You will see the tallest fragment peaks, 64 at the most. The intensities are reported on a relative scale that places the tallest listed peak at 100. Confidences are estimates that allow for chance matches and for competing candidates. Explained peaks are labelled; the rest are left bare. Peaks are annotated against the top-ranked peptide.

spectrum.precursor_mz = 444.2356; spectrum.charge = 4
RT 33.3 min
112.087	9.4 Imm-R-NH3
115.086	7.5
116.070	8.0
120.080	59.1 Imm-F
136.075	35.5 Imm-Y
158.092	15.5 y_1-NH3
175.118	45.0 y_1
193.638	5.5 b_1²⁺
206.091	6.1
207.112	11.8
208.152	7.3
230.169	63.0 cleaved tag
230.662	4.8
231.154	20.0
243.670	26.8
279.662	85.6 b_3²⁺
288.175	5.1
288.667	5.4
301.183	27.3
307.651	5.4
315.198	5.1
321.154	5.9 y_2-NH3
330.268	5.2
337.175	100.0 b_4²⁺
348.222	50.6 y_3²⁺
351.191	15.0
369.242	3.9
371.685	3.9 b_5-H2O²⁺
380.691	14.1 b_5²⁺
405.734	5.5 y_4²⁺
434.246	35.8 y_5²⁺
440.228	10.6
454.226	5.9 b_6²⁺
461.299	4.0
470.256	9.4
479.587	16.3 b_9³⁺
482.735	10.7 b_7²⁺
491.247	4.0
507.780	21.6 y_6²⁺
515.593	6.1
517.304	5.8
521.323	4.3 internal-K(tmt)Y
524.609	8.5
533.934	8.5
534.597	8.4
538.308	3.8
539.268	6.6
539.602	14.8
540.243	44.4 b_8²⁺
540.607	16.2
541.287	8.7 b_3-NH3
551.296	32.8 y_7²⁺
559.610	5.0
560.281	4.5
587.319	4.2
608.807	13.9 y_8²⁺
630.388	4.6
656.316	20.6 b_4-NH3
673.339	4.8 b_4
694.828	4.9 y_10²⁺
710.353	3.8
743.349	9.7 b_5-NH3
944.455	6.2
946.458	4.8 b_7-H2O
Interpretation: (tmt)-RGDDSFGDK(tmt)YR
Est. probability: 99%
Next best: nothing close
Molecular formula: C71[13C]8H122N20[15N]2O24
Calculated monoisotopic mass: 1772.9211 Da
Bonds covered: 9 of 10
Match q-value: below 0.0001
From protein: Eukaryotic translation initiation factor 4B (Eif4b, Q8BGD9)
Position in protein: 215-225
Measured neutral mass: 1772.913 Da
Order taken from the database: G2-D3

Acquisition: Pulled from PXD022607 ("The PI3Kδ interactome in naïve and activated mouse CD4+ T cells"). The sample analysed here came from Mus musculus. Recorded for this sample: material: CD4+ T cell blasts; extract: streptavidin affinity purification; mixed: p110δ-AviTag vs control pull-down, unstimulated vs TCR-stimulated. Peptides were produced with trypsin as the protease. These are HCD spectra acquired on Q Exactive Plus.